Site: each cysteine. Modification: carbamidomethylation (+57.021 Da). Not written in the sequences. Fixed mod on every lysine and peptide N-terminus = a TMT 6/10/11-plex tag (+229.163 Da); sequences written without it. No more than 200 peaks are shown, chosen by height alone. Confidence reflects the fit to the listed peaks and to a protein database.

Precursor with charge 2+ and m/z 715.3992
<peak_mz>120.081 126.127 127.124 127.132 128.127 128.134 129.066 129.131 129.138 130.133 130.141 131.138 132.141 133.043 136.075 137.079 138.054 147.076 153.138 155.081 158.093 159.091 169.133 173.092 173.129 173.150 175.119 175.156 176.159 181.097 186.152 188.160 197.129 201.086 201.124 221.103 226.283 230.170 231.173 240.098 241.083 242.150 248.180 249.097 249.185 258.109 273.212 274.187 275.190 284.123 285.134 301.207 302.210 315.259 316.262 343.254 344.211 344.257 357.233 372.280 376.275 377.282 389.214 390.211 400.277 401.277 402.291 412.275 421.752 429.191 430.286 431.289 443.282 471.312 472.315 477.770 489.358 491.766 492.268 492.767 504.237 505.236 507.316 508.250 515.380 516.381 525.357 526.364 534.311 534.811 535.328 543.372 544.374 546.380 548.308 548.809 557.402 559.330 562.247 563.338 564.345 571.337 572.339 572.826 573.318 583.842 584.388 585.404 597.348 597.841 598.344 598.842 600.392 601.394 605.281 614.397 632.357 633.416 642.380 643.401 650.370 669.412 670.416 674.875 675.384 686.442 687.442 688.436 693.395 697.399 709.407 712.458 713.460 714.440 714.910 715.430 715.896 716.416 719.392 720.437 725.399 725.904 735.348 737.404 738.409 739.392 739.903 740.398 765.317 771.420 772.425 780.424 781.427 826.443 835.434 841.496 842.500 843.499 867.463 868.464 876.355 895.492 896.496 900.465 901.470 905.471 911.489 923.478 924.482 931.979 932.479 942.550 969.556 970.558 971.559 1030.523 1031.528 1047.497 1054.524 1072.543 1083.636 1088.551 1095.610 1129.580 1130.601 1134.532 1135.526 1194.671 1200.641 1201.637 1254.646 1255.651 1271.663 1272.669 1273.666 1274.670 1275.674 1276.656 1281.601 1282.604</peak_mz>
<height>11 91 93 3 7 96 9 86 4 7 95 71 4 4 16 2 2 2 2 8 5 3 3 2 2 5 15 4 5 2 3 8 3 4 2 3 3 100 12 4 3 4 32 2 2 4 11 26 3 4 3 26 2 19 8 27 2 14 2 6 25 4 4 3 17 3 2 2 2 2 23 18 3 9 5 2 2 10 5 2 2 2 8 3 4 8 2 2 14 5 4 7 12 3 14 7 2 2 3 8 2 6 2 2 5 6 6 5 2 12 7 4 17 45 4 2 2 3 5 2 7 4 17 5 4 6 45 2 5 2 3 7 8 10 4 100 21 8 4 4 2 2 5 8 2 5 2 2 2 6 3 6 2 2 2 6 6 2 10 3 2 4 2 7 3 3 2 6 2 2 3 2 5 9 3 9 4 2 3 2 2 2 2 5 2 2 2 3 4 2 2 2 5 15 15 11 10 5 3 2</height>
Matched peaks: 126.127 reporter, 127.124 reporter, 127.132 reporter, 128.127 reporter, 128.134 reporter, 129.131 reporter, 129.138 reporter, 130.133 reporter, 130.141 reporter, 131.138 reporter, 132.141 reporter iso1, 136.075 immonium Y, 137.079 immonium Y iso1, 159.091 immonium W, 230.170 tag ion, 231.173 tag ion iso1, 273.212 a1+, 301.207 b1+, 302.210 b1+ iso1, 372.280 a2+, 376.275 y1+, 377.282 y1+ iso1, 400.277 b2+, 401.277 b2+ iso1, 507.316 y2+, 563.338 b3+, 564.345 b3+ iso1, 632.357 b4-H2O+, 650.370 b4+, 675.384 y3-H2O+, 693.395 y3+, 709.407 a5+, 719.392 b5-H2O+, 737.404 b5+, 738.409 b5+ iso1, 780.424 y4+, 781.427 y4+ iso1, 867.463 y5+, 868.464 y5+ iso1, 895.492 a6+, 896.496 a6+ iso1, 905.471 b6-H2O+, 923.478 b6+, 924.482 b6+ iso1, 1030.523 y6+, 1031.528 y6+ iso1, 1054.524 b7+, 1129.580 y7+
Peptide matches:
1. AVYSSWMK - almost certain
Chemical formula: C61[13C]8H106N12[15N]2O16S
Calculated mass: 1428.7841 Da
Error: -0.2 ppm
Explained intensity: 47%
Backbone bonds with an ion: 7 of 7
Residues whose order the peaks leave open: none

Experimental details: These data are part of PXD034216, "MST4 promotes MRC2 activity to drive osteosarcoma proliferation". The sample was taken from Homo sapiens. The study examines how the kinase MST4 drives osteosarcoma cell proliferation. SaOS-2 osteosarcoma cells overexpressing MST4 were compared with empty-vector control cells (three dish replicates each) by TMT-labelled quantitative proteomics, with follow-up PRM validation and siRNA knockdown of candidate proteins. Sample conditions: strain: SaOS-2; material: osteosarcoma cells; tmt mix: MST4 overexpression and empty vector control, three replicates each. Proteolysis: trypsin. Mass spectrometer Orbitrap Fusion, fragmentation HCD.